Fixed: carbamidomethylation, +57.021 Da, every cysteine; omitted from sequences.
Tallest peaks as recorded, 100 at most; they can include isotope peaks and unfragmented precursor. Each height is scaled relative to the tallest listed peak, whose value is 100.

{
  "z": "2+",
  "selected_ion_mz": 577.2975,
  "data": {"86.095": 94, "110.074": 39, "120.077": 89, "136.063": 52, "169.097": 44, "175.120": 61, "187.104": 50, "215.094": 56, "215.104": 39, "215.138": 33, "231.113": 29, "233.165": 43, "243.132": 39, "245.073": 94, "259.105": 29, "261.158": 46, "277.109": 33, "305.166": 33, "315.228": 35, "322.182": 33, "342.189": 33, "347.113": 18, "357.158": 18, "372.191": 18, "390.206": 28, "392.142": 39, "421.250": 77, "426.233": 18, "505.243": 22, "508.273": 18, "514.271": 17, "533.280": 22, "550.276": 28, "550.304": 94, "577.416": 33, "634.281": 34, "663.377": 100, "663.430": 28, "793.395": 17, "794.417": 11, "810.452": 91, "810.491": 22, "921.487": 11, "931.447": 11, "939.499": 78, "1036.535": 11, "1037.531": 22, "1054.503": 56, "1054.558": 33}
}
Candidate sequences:
- VDEFLEVFR [near certain, 99%]
Elemental formula: C54H80N12O16
Bond coverage: 8 of 8
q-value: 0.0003
Observed mass: 1152.580 Da
Order not shown by the fragments: none
Interpreted peaks: 663.377 [y5], 86.095 [immonium L/I], 550.304 [y4], 810.452 [y6], 939.499 [y7], 421.250 [y3], 175.120 [y1], 1054.503 [y8], 187.104 [a2], 261.158 [FL internal], 233.165 [FL-CO internal], 215.104 [b2], 392.142 [DEF internal], 305.166 [y2-NH3], 322.182 [y2], 390.206 [EFL internal], 533.280 [y4-NH3], 372.191 [EFL-H2O internal], 921.487 [y7-H2O]

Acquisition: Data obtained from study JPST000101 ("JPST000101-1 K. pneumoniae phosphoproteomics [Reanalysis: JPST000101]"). Organism of origin: Klebsiella pneumoniae. Proteins were proteolysed with trypsin. For these measurements the instrument was TripleTOF 5600.